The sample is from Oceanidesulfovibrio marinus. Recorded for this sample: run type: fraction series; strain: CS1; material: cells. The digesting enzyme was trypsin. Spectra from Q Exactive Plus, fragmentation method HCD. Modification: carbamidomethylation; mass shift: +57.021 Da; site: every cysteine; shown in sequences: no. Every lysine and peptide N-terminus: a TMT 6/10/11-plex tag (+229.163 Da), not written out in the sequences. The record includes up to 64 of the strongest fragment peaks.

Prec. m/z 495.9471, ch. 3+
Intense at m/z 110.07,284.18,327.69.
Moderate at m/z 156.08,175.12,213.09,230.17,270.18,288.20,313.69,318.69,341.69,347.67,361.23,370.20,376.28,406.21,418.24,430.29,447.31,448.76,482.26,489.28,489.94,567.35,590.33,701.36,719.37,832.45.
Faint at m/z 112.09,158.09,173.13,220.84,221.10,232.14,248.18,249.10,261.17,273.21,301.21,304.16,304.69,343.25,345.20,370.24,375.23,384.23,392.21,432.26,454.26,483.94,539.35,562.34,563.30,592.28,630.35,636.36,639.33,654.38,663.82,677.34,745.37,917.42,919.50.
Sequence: LSHSLETASVGR
Confidence: 99%
Chemical formula: C60[13C]4H109N18[15N]O21
Error: +3.0 ppm
Share of listed intensity explained: 56%
Backbone bonds with an ion: 10 of 11
Species: Oceanidesulfovibrio marinus
Order taken from the database: S9-V10
Annotated peaks: 175.12 (y(1)), 232.14 (y(2)), 418.24 (y(4)), 489.28 (y(5)), 590.33 (y(6)), 719.37 (y(7)), 832.45 (y(8)), 343.25 (b(1)), 430.29 (b(2)), 567.35 (b(3)), 284.18 (b(3)(2+)), 654.38 (b(4)), 327.69 (b(4)(2+)), 384.23 (b(5)(2+)), 448.76 (b(6)(2+)), 158.09 (y(1)-17), 701.36 (y(7)-18), 636.36 (b(4)-18), 318.69 (b(4)-18(2+)), 375.23 (b(5)-18(2+)), 539.35 (a(3)), 489.94 (parent-18(3+)), 110.07 (immonium H), 112.09 (immonium R-17), 230.17 (intact tag)